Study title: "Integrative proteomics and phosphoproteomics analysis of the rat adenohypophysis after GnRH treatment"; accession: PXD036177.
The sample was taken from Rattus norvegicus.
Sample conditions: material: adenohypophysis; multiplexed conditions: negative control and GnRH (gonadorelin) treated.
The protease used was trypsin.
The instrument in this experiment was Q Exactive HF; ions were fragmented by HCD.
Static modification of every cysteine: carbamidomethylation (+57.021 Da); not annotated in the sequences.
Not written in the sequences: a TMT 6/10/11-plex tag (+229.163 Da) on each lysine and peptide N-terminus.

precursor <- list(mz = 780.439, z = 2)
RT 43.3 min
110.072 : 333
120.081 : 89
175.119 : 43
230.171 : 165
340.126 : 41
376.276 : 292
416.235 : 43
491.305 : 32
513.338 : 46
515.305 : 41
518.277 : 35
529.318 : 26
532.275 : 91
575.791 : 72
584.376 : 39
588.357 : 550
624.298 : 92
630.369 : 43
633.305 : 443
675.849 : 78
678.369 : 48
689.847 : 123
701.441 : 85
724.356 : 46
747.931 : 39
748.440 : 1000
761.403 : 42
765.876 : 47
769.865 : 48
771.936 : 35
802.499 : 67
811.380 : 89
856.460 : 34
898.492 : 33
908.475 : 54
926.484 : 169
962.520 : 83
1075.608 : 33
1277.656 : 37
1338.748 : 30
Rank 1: GEITPELLGVM(+15.99)R
Probability correct: 90%
Modifications: oxidation on M11
Formula: C65[13C]4H119N16[15N]O21S
Theoretical neutral mass: 1558.8592 Da
Taxon: Rattus norvegicus
Order not fixed by the main ion series: G1-E2, P5-E6, L7-M11
Fragment annotation:
ion	m/z
y1	175.119
intact tag	230.171
b2	416.235
b3	529.318
b4	630.369
p-CH4SO++	748.440
b6	856.460